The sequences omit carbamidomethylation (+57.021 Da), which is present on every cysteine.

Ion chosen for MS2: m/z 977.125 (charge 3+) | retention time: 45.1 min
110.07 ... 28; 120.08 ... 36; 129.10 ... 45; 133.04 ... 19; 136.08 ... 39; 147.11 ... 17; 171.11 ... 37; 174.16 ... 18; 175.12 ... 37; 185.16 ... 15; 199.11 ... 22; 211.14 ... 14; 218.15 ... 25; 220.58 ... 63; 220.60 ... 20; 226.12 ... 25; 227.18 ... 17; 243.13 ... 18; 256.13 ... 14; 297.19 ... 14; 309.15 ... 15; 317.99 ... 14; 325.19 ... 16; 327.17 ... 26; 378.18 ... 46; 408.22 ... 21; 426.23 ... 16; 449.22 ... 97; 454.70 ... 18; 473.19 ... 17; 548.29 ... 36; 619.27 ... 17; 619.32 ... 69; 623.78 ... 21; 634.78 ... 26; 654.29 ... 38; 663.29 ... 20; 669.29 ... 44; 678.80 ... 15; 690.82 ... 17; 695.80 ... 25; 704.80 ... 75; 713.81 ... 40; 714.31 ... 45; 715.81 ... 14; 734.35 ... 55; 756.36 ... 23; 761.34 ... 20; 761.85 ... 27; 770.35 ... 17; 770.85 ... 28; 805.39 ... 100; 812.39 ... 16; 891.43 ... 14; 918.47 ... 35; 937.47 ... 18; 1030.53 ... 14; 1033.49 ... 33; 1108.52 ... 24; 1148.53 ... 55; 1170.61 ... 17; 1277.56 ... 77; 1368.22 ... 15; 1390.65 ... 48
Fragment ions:
* 110.07 = immonium H
* 129.10 = y1-H2O
* 133.04 = immonium C(cam)
* 147.11 = y1
* 171.11 = a2
* 199.11 = b2
* 218.15 = y2
* 226.12 = int(PGA)
* 227.18 = int(LL)
* 243.13 = int(LQ[Deamidated])
* 256.13 = b3
* 309.15 = b4-H2O
* 325.19 = int(PGAV)
* 327.17 = b4
* 378.18 = y3
* 408.22 = b5-H2O
* 426.23 = b5
* 449.22 = y4
* 454.70 = b9^2
* 473.19 = int(LQ[Deamidated]DN[Deamidated])
* 548.29 = y5
* 619.32 = y6
* 634.78 = b12^2
* 669.29 = b13-H2O^2
* 704.80 = b14-H2O^2
* 713.81 = b14^2
* 714.31 = b14^2 isotope
* 734.35 = y7
* 761.34 = b15-H2O^2
* 761.85 = b15-H2O^2 isotope
* 770.35 = b15^2
* 770.85 = b15^2 isotope
* 805.39 = y8
* 891.43 = b17^2
* 918.47 = y9
* 1033.49 = y10
* 1108.52 = b11
* 1148.53 = y11
* 1277.56 = y12
* 1390.65 = y13
Ranked matches: {"TPGAVNACHLSCSALLQ[Deamidated]DN[Deamidated]IADAVACAK": "99%"}
PTMs: deamidation on Q17 and deamidation on N19
Molecular formula: C120H197N35O44S3
Bonds covered: 21 of 27

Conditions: Sample species: Homo sapiens. Sample conditions: material: ancient dental calculus. For digestion, trypsin was used.